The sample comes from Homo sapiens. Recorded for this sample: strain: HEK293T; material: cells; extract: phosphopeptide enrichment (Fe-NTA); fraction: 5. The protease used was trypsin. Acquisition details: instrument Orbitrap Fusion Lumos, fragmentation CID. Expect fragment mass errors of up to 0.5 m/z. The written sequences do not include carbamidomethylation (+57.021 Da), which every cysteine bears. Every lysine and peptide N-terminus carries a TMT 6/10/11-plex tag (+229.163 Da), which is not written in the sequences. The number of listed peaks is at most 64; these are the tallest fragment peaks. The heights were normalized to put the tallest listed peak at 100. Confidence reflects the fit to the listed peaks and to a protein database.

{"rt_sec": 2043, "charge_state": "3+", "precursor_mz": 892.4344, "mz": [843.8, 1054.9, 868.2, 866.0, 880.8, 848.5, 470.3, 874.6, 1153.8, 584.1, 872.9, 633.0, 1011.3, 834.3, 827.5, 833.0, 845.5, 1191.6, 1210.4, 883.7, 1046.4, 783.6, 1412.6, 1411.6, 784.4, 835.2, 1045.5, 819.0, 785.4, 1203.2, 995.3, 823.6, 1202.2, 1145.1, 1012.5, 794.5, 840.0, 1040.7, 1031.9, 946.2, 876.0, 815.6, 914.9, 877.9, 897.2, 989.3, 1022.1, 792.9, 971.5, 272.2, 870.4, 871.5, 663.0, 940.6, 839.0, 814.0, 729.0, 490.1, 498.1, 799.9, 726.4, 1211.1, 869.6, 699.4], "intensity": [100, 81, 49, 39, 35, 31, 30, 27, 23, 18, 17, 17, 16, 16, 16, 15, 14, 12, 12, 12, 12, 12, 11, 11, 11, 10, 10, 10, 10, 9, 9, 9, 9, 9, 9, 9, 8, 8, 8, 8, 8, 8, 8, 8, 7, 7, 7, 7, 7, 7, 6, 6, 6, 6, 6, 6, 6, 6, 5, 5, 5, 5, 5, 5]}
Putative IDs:
1) NGS[Phospho]PNKQPSSEPEWTPEPR: 90%
Mass error: +0.7 ppm; Explained intensity: 27%; Cleavages seen: 5 of 18; Organism: Homo sapiens
Peak annotations: y2 at 272.2; b3-H3PO4 at 470.3; b7-H3PO4 2+ at 584.1; b13-H3PO4 2+ at 897.2; b13 2+ at 946.2; y8 at 1011.3; y8 iso1 at 1012.5; b15-H3PO4 2+ at 1040.7; y16-H2O 2+ at 1045.5; y16 2+ at 1054.9; b17-H3PO4 2+ at 1153.8; b18-H3PO4 2+ at 1202.2; y12 at 1411.6; y12 iso1 at 1412.6